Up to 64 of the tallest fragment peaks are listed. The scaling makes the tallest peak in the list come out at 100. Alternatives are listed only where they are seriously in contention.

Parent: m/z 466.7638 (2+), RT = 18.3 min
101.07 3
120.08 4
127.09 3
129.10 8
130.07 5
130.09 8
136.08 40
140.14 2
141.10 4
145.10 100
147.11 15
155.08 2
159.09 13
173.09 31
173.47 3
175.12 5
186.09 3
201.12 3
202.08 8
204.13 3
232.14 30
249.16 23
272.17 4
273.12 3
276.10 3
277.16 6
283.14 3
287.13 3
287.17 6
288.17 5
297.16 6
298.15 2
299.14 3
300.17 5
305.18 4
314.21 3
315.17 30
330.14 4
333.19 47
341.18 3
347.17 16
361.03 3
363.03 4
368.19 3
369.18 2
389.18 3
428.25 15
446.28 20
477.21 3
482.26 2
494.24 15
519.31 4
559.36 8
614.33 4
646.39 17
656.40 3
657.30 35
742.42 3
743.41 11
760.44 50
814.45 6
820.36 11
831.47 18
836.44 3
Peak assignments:
y1-H2O 129.10
y1-NH3 130.09
a2 145.10
y1 147.11
b2-H2O 155.08
W immonium 159.09
b2 173.09
internal AN 186.09
internal SL 201.12
internal NS 202.08
internal LW-CO 272.17
internal ANS 273.12
b3 287.13
internal NSL-H2O 297.16
internal LW 300.17
internal SLL 314.21
internal NSL 315.17
y2 333.19
internal NSLL 428.25
y3 446.28
y4 559.36
y5 646.39
y6-H2O 742.42
y6-NH3 743.41
y6 760.44
y7-NH3 814.45
y7 831.47
Best hit: TANSLLWK [0.99]
Modified residues: none; Elemental formula: C43H69N11O12; Calculated mass: 931.5127 Da; Mass error: +0.4 ppm; Backbone bonds with an ion: 7 of 7; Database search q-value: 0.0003; Source protein: Carboxylesterase 1D (Ces1d, Q8VCT4); Species: Mus musculus; Order taken from the database: none

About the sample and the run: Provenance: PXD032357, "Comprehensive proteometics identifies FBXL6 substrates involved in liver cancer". Organism(s): Mus musculus. Experimental condition: material: liver tissue; health: normal tissue. Proteolytic enzyme: trypsin. The mass spectrometer used was Orbitrap Fusion, with HCD as the fragmentation method.